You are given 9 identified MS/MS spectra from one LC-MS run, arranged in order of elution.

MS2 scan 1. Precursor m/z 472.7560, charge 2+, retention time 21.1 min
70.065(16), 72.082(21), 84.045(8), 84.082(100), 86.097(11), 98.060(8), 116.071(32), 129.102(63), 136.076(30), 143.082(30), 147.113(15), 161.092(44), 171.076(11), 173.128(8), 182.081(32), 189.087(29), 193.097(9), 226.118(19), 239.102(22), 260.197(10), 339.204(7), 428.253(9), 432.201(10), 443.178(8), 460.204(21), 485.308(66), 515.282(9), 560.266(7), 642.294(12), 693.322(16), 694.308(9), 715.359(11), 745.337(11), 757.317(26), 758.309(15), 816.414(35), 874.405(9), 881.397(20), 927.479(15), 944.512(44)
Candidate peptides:
1. KTDDPQLK 0.99
Mods: none
Theoretical neutral mass: 943.4975 Da
Share of listed intensity explained: 42%
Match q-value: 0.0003
Protein: Cyclic AMP-dependent transcription factor ATF-1 (ATF1, P18846)
Fragment matches: 147.113: y1, 260.197: y2, 485.308: y4, 715.359: y6, 816.414: y7, 460.204: b4, 129.102: y1-H2O, 443.178: b4-NH3, 339.204: internal PQL, 70.065: immonium P, 84.045: immonium Q-NH3, 84.082: immonium K-NH3, 86.097: immonium L/I

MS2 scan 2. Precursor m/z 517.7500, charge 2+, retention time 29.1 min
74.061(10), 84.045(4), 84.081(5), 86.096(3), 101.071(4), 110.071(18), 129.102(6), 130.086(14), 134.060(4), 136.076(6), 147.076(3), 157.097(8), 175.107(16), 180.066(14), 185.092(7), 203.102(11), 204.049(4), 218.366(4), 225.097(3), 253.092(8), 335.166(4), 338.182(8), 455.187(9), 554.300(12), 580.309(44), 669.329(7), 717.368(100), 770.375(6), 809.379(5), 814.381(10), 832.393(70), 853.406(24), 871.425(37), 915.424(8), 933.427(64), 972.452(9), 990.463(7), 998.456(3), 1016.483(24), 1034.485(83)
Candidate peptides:
1. TTDHIERY 0.99
Mods: none
Theoretical neutral mass: 1033.4829 Da
Share of listed intensity explained: 73%
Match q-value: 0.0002
Protein: Probable ATP-dependent RNA helicase DDX60 (DDX60, Q8IY21)
Fragment matches: 338.182: y2, 580.309: y4, 717.368: y5, 832.393: y6, 933.427: y7, 203.102: b2, 455.187: b4, 853.406: b7, 814.381: y6-H2O, 915.424: y7-H2O, 185.092: b2-H2O, 74.061: a1, 175.107: a2, 1034.485: parent, 225.097: internal DH-CO, 253.092: internal DH, 84.045: immonium E-H2O, 86.096: immonium L/I, 110.071: immonium H, 136.076: immonium Y

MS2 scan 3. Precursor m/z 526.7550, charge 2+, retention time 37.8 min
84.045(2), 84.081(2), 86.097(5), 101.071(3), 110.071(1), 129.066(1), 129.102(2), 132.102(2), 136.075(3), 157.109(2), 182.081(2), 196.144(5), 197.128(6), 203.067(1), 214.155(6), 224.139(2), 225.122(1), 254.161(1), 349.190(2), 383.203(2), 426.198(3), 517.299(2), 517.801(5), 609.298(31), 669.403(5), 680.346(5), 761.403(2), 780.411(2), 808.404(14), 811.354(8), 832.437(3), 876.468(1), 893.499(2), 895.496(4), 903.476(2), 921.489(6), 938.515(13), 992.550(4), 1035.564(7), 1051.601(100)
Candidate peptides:
1. QISDPSRSY 0.90
Mods: none
Theoretical neutral mass: 1051.4934 Da
Share of listed intensity explained: 25%
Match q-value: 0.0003
Protein: Protein NPAT (NPAT, Q14207)
Fragment matches: 182.081: y1, 609.298: y5, 811.354: y7, 224.139: b2-H2O, 225.122: b2-NH3, 426.198: b4-H2O, 101.071: a1, 214.155: a2, 84.045: immonium Q-NH3, 86.097: immonium L/I, 136.075: immonium Y

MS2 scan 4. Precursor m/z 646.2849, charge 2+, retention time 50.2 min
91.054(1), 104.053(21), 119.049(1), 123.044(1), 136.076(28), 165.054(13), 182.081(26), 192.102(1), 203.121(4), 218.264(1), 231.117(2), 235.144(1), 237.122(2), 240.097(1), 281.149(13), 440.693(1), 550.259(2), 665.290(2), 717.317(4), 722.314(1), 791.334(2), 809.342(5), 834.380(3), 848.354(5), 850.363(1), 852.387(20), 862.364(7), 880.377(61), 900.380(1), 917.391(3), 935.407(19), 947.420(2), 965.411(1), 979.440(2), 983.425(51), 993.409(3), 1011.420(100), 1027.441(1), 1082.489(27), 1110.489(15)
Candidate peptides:
1. YTERDGSAMVY 0.99
Mods: none
Theoretical neutral mass: 1290.5551 Da
Share of listed intensity explained: 86%
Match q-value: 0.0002
Protein: Serine/threonine-protein kinase DCLK2 (DCLK2, Q8N568)
Fragment matches: 182.081: y1, 281.149: y2, 1027.441: y9, 550.259: b4, 665.290: b5, 722.314: b6, 809.342: b7, 880.377: b8, 440.693: b8(2+), 1011.420: b9, 1110.489: b10, 791.334: b7-H2O, 862.364: b8-H2O, 993.409: b9-H2O, 237.122: a2, 852.387: a8, 983.425: a9, 1082.489: a10, 203.121: internal MV-CO, 231.117: internal MV, 104.053: immonium M, 136.076: immonium Y

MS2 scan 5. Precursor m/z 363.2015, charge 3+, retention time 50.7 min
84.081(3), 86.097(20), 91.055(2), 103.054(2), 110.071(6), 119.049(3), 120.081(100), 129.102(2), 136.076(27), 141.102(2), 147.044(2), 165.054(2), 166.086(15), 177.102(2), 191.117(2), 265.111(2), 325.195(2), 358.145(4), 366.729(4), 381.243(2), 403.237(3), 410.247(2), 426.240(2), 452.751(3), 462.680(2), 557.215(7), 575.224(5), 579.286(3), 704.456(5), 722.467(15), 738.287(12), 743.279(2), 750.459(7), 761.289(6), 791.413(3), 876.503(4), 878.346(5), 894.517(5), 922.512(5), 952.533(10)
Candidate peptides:
1. APRKPSIDGF 0.90
Mods: none
Theoretical neutral mass: 1086.5822 Da
Share of listed intensity explained: 58%
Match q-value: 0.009
Protein: Lysine-specific demethylase 2B (KDM2B, Q8NHM5)
Fragment matches: 166.086: y1, 325.195: b3, 750.459: b7, 922.512: b9, 366.729: b7-H2O(2+), 452.751: b9-H2O(2+), 141.102: a2, 722.467: a7, 894.517: a9, 84.081: immonium K-NH3, 86.097: immonium L/I, 120.081: immonium F

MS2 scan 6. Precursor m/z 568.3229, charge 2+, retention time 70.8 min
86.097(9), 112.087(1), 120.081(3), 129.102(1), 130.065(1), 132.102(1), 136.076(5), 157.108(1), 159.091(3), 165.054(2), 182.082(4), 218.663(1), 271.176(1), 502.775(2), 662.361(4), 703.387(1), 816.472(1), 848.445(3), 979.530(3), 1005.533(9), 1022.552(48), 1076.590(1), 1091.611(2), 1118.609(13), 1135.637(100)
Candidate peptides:
1. RYLTGAWRL 0.90
Mods: none
Theoretical neutral mass: 1134.6298 Da
Share of listed intensity explained: 60%
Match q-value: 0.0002
Protein: Dolichyl-phosphate beta-glucosyltransferase (ALG5, Q9Y673)
Fragment matches: 132.102: y1, 703.387: y6, 816.472: y7, 979.530: y8, 662.361: b6, 848.445: b7, 502.775: b8(2+), 271.176: y2-NH3, 1135.637: parent, 86.097: immonium L/I, 112.087: immonium R-NH3, 136.076: immonium Y, 159.091: immonium W

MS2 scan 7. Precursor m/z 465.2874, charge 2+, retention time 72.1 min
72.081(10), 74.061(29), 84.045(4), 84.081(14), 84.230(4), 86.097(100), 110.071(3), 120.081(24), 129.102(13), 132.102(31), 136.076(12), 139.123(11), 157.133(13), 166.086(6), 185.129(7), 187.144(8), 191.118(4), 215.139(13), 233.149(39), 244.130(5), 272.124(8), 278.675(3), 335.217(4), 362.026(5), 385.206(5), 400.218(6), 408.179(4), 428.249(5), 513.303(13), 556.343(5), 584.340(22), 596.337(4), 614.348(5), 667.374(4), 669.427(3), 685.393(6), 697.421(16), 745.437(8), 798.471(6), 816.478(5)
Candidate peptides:
1. LAKDGVLTL 0.99
Mods: none
Theoretical neutral mass: 928.5593 Da
Share of listed intensity explained: 72%
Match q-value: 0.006
Protein: Microtubule-associated protein 4 (MAP4, P27816)
Fragment matches: 132.102: y1, 233.149: y2, 745.437: y7, 816.478: y8, 185.129: b2, 428.249: b4, 584.340: b6, 697.421: b7, 798.471: b8, 215.139: y2-H2O, 157.133: a2, 556.343: a6, 669.427: a7, 244.130: internal KD, 272.124: internal DGV, 385.206: internal DGVL, 400.218: internal KDGV, 72.081: immonium V, 74.061: immonium T, 84.081: immonium K-NH3, 86.097: immonium L/I

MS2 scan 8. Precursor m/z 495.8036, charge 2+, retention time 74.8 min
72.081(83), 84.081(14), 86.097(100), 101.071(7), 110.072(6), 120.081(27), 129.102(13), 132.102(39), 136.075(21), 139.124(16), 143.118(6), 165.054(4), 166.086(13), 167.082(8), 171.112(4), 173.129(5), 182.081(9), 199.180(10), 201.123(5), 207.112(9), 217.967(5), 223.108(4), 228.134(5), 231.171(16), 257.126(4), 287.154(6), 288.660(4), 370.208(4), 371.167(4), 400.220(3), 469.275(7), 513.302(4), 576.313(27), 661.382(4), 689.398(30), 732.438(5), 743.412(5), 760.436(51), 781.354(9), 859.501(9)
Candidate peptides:
1. KYVGQLAVL 0.95
Mods: none
Theoretical neutral mass: 989.5910 Da
Share of listed intensity explained: 70%
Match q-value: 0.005
Protein: Kinesin-like protein KIF14 (KIF14, Q15058)
Fragment matches: 132.102: y1, 231.171: y2, 576.313: b5, 288.660: b5(2+), 689.398: b6, 760.436: b7, 859.501: b8, 743.412: b7-NH3, 732.438: a7, 143.118: internal AV-CO, 171.112: internal AV, 370.208: internal GQLA, 72.081: immonium V, 84.081: immonium K-NH3, 86.097: immonium L/I, 101.071: immonium Q, 136.075: immonium Y

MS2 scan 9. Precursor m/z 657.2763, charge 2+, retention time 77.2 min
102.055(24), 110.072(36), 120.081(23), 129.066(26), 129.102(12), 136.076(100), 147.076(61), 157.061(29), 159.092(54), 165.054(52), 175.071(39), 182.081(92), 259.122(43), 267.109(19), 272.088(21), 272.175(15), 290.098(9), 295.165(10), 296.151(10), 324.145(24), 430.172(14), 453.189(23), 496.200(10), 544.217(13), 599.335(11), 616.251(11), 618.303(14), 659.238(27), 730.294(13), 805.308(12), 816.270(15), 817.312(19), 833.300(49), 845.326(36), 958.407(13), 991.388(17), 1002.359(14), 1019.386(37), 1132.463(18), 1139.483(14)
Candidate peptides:
1. SSDNYEHWLY 0.99
Mods: none
Theoretical neutral mass: 1312.5360 Da
Share of listed intensity explained: 72%
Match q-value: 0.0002
Protein: Scm-like with four MBT domains protein 1 (SFMBT1, Q9UHJ3)
Fragment matches: 182.081: y1, 295.165: y2, 618.303: y4, 1139.483: y8, 175.071: b2, 290.098: b3, 833.300: b7, 1019.386: b8, 1132.463: b9, 157.061: b2-H2O, 272.088: b3-H2O, 816.270: b7-NH3, 1002.359: b8-NH3, 147.076: a2, 805.308: a7, 991.388: a8, 267.109: internal EH, 296.151: internal HW-CO, 324.145: internal HW, 430.172: internal YEH, 453.189: internal EHW, 544.217: internal NYEH, 616.251: internal YEHW, 102.055: immonium E, 110.072: immonium H, 136.076: immonium Y, 159.092: immonium W

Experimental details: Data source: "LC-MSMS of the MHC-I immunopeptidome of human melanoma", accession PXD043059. Source organism: Homo sapiens. Recorded for this sample: extract: MHC class I immunoprecipitated peptides. The samples were not digested with a protease. MS used: orbitrap.